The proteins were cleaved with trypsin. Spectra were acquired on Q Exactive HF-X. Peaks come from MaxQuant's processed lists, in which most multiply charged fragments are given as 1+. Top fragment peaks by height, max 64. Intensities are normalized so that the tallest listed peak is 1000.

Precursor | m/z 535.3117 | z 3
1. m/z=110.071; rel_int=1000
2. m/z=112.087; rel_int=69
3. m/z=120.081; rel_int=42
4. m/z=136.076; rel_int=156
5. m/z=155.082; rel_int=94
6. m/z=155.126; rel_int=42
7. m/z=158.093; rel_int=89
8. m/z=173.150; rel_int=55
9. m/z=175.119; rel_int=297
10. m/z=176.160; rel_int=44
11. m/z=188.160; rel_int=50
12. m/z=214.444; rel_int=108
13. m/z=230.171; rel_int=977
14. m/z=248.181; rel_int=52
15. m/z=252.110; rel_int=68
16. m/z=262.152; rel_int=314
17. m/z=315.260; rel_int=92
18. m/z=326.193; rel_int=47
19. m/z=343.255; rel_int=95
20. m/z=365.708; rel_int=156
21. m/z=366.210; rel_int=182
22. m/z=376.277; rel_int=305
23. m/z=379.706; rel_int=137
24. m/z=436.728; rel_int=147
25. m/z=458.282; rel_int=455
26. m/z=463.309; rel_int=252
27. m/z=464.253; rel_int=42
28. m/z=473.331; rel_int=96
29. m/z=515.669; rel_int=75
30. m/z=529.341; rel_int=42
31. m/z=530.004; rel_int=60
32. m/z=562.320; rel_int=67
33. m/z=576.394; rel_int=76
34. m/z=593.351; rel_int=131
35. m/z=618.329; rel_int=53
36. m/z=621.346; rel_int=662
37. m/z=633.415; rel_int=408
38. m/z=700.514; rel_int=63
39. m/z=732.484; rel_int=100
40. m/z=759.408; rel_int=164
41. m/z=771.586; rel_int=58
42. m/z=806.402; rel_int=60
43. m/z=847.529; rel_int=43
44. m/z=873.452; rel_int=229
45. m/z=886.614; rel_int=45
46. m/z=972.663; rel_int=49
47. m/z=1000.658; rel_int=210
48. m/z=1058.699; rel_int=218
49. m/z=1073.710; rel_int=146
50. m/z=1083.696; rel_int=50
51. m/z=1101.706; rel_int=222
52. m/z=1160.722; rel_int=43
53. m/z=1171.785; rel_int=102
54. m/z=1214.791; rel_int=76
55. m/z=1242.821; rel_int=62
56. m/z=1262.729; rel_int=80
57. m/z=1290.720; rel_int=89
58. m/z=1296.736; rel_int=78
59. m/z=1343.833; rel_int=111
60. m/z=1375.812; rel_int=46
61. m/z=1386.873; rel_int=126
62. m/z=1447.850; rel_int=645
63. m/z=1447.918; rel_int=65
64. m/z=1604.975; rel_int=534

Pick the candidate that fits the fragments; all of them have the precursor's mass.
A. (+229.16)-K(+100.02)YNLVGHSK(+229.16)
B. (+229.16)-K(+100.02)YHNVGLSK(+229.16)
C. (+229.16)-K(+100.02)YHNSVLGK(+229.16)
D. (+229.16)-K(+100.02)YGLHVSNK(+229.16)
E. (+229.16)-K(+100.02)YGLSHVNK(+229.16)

B

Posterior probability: 90%
Matched peaks:
110.071  imm. H
136.076  imm. Y
230.171  cleaved tag
376.277  y1+
379.706  b3++
436.728  b4++
458.282  b1+
463.309  y2+
576.394  y3+
593.351  a2+
621.346  b2+
633.415  y4+
732.484  y5+